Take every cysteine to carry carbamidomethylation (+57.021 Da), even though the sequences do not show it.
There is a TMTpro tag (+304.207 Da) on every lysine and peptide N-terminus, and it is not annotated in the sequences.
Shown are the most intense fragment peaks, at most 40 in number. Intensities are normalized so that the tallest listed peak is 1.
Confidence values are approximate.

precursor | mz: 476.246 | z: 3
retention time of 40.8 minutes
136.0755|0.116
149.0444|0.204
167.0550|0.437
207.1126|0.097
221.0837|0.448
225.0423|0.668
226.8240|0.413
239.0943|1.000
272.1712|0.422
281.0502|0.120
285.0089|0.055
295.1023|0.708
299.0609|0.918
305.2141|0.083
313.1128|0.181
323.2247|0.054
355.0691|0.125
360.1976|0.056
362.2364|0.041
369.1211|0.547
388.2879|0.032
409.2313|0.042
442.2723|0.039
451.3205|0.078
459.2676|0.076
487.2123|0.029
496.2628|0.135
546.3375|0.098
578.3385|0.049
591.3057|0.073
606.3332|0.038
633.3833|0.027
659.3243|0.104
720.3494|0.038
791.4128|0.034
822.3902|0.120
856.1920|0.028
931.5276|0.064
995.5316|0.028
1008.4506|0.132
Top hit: GGGDETFVQGR
Estimated probability: 90%
Modified residues: only the fixed ones
Molecular formula: C54[13C]7H96N16[15N]2O21
Theoretical neutral mass: 1425.7173 Da
Backbone bonds with an ion: 6 of 10
Precursor neutral mass: 1425.716 Da
Assignments: cleaved tag = 305.2141 | y4 = 459.2676 | b4 = 591.3057 | y3 = 360.1976 | b1 = 362.2364 | y5 = 606.3332 | b5 = 720.3494

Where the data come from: The peptides result from digestion with trypsin. Instrument: Orbitrap Fusion Lumos.